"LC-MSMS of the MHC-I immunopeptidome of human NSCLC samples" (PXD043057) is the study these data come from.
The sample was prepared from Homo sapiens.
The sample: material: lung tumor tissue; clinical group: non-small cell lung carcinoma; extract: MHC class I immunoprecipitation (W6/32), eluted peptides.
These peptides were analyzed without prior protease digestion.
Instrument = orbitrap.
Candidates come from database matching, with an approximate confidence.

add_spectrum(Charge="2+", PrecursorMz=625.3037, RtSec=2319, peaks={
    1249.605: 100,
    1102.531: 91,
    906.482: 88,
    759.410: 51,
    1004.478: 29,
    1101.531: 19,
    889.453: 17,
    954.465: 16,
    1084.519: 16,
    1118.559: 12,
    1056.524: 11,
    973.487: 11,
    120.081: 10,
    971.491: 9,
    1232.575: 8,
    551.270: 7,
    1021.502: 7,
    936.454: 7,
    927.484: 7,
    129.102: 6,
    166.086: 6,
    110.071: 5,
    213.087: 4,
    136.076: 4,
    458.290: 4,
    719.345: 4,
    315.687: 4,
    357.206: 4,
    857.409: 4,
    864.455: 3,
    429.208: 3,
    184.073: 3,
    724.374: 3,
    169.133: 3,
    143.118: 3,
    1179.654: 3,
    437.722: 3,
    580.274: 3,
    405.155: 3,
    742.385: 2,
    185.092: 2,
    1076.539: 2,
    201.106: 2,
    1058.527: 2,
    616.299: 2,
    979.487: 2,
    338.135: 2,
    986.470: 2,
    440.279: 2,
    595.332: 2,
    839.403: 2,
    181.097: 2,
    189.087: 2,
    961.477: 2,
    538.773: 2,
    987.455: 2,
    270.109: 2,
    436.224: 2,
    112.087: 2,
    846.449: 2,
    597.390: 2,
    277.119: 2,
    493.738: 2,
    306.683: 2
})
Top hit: MPDGIRREEF (confidence 0.99)
Molecular formula: C53H84N16O17S | Precursor error: +0.6 ppm | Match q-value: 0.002 | Observed mass: 1248.593 Da | Residues the ladder does not order: G4-R6, R7-E9
Interpreted peaks: prec at 1249.605, y7 at 906.482, y8-NH3 at 1004.478, y9-NH3 at 1101.531, y7-NH3 at 889.453, b9 at 1084.519, y9 at 1118.559, a9 at 1056.524, Imm-F at 120.081, y9-NH3^2 at 551.270, y8 at 1021.502, y1 at 166.086, y5-NH3 at 719.345, y4 at 580.274, a2 at 201.106, prec-H2O^2 at 616.299, internal PDG at 270.109, Imm-R-NH3 at 112.087, y2-H2O at 277.119